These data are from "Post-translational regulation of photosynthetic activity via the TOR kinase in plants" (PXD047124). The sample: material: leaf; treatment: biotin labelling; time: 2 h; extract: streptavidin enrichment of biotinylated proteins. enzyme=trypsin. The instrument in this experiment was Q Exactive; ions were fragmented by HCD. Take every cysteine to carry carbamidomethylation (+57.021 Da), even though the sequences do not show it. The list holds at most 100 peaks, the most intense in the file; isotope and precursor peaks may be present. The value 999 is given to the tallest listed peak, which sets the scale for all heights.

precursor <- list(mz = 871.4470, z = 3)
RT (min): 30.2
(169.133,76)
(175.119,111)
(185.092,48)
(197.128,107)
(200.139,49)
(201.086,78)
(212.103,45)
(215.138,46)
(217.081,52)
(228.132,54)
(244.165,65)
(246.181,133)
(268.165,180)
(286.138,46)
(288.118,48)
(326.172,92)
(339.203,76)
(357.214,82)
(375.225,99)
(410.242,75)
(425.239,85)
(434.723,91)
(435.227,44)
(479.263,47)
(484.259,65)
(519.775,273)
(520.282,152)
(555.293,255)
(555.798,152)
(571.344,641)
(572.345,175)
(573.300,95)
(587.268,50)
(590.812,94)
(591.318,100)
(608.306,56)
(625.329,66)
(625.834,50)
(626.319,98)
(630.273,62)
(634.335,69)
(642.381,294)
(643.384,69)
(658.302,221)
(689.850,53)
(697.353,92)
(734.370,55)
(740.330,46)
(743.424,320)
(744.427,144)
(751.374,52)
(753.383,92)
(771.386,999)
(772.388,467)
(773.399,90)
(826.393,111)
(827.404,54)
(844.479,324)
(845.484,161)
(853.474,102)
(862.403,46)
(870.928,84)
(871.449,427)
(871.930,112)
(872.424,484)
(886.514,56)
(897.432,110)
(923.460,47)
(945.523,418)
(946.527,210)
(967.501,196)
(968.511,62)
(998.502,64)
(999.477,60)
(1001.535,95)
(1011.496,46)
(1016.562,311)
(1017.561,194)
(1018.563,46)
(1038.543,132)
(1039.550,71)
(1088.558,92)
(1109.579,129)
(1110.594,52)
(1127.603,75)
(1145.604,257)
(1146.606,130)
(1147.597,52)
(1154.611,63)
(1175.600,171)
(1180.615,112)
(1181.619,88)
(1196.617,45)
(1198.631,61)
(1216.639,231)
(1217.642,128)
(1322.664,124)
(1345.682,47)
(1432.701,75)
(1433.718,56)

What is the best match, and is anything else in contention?
  KEEEAAIPVAAASEAEATTTAPVEVK (confidence 99%)

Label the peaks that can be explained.
169.13 PV-CO internal, 185.09 b3-H2O²⁺, 197.13 PV internal, 201.09 EA internal, 217.08 SE internal, 246.18 y2, 268.17 PVA internal, 288.12 ASE internal, 326.17 PVE internal, 339.20 PVAA internal, 357.21 y3-H2O, 375.23 y3, 425.24 PVEV internal, 434.72 b8²⁺, 435.23 b8²⁺+i, 484.26 b9²⁺, 519.78 b10²⁺, 520.28 b10²⁺+i, 555.29 b11²⁺, 555.80 b11²⁺+i, 571.34 y5, 572.35 y5+i, 573.30 y11²⁺, 587.27 b5, 590.81 b12²⁺, 591.32 b12²⁺+i, 625.33 b13-H2O²⁺, 625.83 b13-H2O²⁺+i, 634.34 b13²⁺, 642.38 y6, 643.38 y6+i, 658.30 b6, 689.85 b14-H2O²⁺, 734.37 b15²⁺, 743.42 y7, 744.43 y7+i, 753.38 b7-H2O, 771.39 b7, 772.39 b7+i, 844.48 y8, 845.48 y8+i, 871.45 parent³⁺, 945.52 y9, 946.53 y9+i, 967.50 b9, 968.51 b9+i, 1016.56 y10, 1017.56 y10+i, 1018.56 y10+2i, 1038.54 b10, 1039.55 b10+i, 1109.58 b11, 1127.60 y11-H2O, 1145.60 y11, 1146.61 y11+i, 1180.62 b12, 1181.62 b12+i, 1198.63 y12-H2O, 1216.64 y12, 1217.64 y12+i, 1345.68 y13, 1432.70 y14

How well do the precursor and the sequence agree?
Theoretical m/z 871.4482; mass error -1.4 ppm.

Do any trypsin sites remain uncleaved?
Yes: after K1 (1 in all).

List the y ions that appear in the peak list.
y2, y3, y5, y6, y7, y8, y9, y10, y11, y12, y13 and y14.